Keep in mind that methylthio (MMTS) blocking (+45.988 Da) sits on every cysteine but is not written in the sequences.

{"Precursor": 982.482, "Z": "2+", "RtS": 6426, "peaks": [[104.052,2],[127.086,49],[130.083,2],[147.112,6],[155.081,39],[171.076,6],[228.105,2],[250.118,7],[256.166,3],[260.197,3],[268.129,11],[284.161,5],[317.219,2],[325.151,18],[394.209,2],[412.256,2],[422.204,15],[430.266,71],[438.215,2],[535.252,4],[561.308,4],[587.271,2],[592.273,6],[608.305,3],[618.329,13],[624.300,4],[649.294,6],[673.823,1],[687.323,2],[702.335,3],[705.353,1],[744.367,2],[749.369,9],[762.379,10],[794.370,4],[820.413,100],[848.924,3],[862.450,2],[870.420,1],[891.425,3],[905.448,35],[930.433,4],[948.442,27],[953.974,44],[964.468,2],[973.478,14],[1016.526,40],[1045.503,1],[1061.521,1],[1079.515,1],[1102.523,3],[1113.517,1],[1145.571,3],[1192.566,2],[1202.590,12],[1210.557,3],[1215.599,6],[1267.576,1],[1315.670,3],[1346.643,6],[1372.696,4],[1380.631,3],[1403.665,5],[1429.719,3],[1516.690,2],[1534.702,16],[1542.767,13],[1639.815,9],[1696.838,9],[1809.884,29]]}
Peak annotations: 147.112 y(1); 260.197 y(2); 317.219 y(3); 430.266 y(4); 561.308 y(5); 618.329 y(6); 749.369 y(7); 862.450 y(8); 1016.526 y(10); 1145.571 y(11); 1202.590 y(12); 1315.670 y(13); 1372.696 y(14); 1429.719 y(15); 1542.767 y(16); 1639.815 y(17); 820.413 y(17)^2; 1696.838 y(18); 848.924 y(18)^2; 1809.884 y(19); 905.448 y(19)^2; 953.974 y(20)^2; 155.081 b(2); 268.129 b(3); 325.151 b(4); 422.204 b(5); 535.252 b(6); 592.273 b(7); 649.294 b(8); 762.379 b(9); 948.442 b(11); 1045.503 b(12); 1102.523 b(13); 1215.599 b(14); 1346.643 b(15); 1403.665 b(16); 1534.702 b(17); 412.256 y(4)-18; 250.118 b(3)-18; 744.367 b(9)-18; 930.433 b(11)-18; 1516.690 b(17)-18; 127.086 a(2); 394.209 a(5); 973.478 prec-18^2; 171.076 internal P[+15.9949]G; 284.161 internal P[+15.9949]GL; 587.271 internal PGLMGM; 104.052 M immonium
First choice: GPP[+15.9949]GPP[+15.9949]GGLGEPGLMGMP[+15.9949]GLK
Est. probability: 90%
Molecular formula: C85H138N22O27S2; Monoisotopic mass: 1962.9543 Da; Matched intensity: 94%; Bond coverage: 20 of 20; From protein: Col_cuticle_N domain-containing protein (HPBE_LOCUS18770, A0A183G9X5); Taxon: Heligmosomoides polygyrus; Observed mass: 1962.949 Da; Stretches of unproven order: none

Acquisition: The biological material was derived from Heligmosomoides polygyrus bakeri. The study compares the excretory-secretory proteins of Heligmosomoides polygyrus bakeri fourth-stage larvae, males and females, that developed in mice with dextran sulphate sodium-induced colitis or in untreated control mice. Larvae were collected six days after infection, cultured by sex, and their secreted proteins identified by LC-MS/MS. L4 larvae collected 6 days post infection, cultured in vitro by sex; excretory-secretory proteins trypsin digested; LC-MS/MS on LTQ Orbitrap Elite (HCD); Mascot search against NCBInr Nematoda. Recorded for this sample: material: excretory-secretory products; time: L4 stage (6 days post infection). Digestion of the proteins employed trypsin. Mass spectrometer used: LTQ Orbitrap Elite.